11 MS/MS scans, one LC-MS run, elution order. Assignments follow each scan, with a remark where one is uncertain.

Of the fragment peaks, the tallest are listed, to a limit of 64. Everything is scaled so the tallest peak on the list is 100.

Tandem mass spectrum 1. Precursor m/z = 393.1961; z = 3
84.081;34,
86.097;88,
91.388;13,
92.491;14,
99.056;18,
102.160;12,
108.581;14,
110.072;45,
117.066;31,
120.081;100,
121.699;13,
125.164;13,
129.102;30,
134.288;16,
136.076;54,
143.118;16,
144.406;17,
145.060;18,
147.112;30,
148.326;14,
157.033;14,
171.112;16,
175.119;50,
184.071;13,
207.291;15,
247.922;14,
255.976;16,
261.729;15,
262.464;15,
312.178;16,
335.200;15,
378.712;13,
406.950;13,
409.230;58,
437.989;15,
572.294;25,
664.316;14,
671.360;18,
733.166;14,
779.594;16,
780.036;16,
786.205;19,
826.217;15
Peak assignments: [(175.12, "y1 +R"), (312.18, "y2 +H"), (409.23, "y3 +P"), (572.29, "y4 +Y"), (671.36, "y5 +V"), (145.06, "b2 +GS"), (184.07, "b3-H2O"), (117.07, "a2"), (143.12, "internal AV-CO"), (171.11, "internal AV"), (110.07, "imm H"), (120.08, "imm F"), (136.08, "imm Y")]
Possible peptides: {"GSGSFAVYPHR": 0.99}
Bonds covered: 6 of 10; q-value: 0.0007; Taxon: Sparus aurata; Stretches of unproven order: G1-S2, G3-A6

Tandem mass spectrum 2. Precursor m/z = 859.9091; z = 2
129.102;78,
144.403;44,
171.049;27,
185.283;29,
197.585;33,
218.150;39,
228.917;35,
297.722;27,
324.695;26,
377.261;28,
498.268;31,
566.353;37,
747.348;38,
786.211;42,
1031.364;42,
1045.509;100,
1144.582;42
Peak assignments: [(218.15, "y2 +AK"), (1045.51, "y10"), (1144.58, "y11 +V"), (129.10, "y1-H2O")]
Possible peptides: {"DESDKVDEAQAVVDAK": 0.60}

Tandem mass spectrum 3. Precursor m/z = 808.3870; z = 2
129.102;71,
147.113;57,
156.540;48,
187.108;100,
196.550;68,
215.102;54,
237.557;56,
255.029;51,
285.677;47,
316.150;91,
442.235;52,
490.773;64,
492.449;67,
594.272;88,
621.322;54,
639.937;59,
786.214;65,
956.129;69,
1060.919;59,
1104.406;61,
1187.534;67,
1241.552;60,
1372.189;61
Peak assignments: nothing assigned
Possible peptides: no confident match

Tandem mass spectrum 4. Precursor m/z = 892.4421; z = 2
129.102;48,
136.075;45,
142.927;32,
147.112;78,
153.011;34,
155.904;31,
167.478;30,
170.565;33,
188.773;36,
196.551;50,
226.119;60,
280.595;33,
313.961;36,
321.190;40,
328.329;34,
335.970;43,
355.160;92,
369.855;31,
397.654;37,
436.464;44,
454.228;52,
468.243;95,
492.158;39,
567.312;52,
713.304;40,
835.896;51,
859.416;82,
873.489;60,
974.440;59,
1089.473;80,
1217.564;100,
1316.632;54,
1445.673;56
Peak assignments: [(147.11, "y1 +K"), (859.42, "y7"), (974.44, "y8 +D"), (1089.47, "y9 +D"), (1217.56, "y10 +K"), (1316.63, "y11 +V"), (1445.67, "y12 +E"), (835.90, "y14++ +PQ"), (468.24, "b4"), (567.31, "b5 +V"), (129.10, "y1-H2O"), (321.19, "b3-H2O"), (454.23, "b8-H2O++"), (226.12, "internal PQ"), (355.16, "internal PQE"), (136.08, "imm Y")]
Possible peptides: {"LPQEVKDDYGTEYVK": 0.99}
Bonds covered: 8 of 14; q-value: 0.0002; Taxon: Sparus aurata; Stretches of unproven order: P2-Q3, Y9-V14

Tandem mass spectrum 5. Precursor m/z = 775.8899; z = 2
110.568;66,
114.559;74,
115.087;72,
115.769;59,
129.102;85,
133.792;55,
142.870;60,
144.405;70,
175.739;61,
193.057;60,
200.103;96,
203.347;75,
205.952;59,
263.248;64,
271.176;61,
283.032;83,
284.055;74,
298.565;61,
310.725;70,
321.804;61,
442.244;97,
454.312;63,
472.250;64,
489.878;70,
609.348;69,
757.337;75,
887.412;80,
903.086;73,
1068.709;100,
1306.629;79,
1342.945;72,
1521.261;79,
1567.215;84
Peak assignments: nothing assigned
Possible peptides: no confident match

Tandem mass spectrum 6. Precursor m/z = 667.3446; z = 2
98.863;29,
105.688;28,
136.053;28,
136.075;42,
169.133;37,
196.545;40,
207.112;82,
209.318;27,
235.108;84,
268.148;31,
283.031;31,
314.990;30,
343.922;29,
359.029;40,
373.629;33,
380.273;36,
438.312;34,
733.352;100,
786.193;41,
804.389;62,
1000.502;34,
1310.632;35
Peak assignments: [(733.35, "y6"), (804.39, "y7 +A"), (1000.50, "y9 +PV"), (235.11, "b2 +AY"), (207.11, "a2"), (136.08, "imm Y")]
Possible peptides: {"AYVPVAPIC(cam)TDK": 0.90}
Bonds covered: 4 of 11; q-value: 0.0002; Taxon: Sparus aurata; Stretches of unproven order: A1-Y2, P4-V5, P7-K12

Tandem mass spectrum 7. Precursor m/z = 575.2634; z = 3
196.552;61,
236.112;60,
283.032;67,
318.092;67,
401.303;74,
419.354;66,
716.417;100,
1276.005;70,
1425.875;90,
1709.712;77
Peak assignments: [(716.42, "y6"), (318.09, "b3 +SDD")]
Possible peptides: {"SDDFMEPDAPPLPHR": 0.60}

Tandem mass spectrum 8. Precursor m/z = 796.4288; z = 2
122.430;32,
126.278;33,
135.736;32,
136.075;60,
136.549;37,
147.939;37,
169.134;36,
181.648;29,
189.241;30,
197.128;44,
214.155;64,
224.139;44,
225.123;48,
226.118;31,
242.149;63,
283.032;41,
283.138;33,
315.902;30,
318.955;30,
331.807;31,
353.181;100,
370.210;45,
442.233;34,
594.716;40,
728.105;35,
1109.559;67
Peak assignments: [(1109.56, "y10"), (242.15, "b2 +QL"), (370.21, "b3 +Q"), (224.14, "b2-H2O"), (225.12, "b2-NH3"), (353.18, "b3-NH3"), (214.16, "a2"), (226.12, "internal PQ"), (283.14, "internal GPQ"), (136.08, "imm Y")]
Possible peptides: {"QLQIGPQLFYAEGK": 0.60}

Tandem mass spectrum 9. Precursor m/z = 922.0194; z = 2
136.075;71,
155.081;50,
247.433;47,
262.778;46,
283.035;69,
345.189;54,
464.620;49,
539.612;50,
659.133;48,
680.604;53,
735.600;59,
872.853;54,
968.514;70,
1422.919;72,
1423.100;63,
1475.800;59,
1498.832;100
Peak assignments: [(1498.83, "y14"), (345.19, "b3 +STR"), (968.51, "b10")]
Possible peptides: {"STRPGVAIADFVIFPPR": 0.60}

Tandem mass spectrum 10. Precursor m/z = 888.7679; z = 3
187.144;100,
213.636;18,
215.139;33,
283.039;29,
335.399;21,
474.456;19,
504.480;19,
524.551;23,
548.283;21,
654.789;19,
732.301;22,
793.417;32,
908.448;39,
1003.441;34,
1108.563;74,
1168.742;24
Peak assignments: [(793.42, "y6"), (908.45, "y7 +D"), (1108.56, "y9 +SI"), (215.14, "b2 +TI"), (187.14, "a2")]
Possible peptides: {"TITNFASAHDVDGNLSIDYLLNDR": 0.60}

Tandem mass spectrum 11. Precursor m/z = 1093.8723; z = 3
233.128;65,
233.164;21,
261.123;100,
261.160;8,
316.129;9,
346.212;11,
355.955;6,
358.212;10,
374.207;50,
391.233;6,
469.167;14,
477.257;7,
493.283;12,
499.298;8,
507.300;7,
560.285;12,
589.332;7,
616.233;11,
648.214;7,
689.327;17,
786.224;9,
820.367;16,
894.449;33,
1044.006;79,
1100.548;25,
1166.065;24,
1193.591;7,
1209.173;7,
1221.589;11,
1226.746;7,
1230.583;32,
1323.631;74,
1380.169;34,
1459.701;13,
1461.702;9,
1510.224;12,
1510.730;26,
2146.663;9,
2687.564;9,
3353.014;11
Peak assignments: [(499.30, "y4"), (1459.70, "y12"), (894.45, "y15++ +ATR"), (1044.01, "y18++ +PSD"), (1100.55, "y19++ +L"), (1166.07, "y20++ +M"), (1230.58, "y21++ +E"), (1323.63, "y22++ +W"), (1380.17, "y23++ +I"), (1461.70, "y24++ +Y"), (1510.22, "y25++ +P"), (261.16, "b2 +LF"), (358.21, "b3 +P"), (1193.59, "b9"), (1221.59, "y21-H2O++"), (233.16, "a2"), (233.13, "internal PY-CO"), (261.12, "internal PY"), (316.13, "internal WE"), (374.21, "internal PYI"), (560.29, "internal PYIW"), (689.33, "internal PYIWE"), (820.37, "internal PYIWEM"), (1510.73, "y25++ isotope")]
Possible peptides: {"LFPYIWEMLPSDATRPLEEEEFSPQVR": 0.90}
Bonds covered: 11 of 26; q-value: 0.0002; Taxon: Sparus aurata; Stretches of unproven order: L1-F2, P10-D12, A13-R15, P16-S23, P24-R27

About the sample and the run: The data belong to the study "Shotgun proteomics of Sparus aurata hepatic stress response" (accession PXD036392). Sampled organism(s): Sparus aurata. Protease for the digest: trypsin. The mass spectrometer used for acquisition was Q Exactive.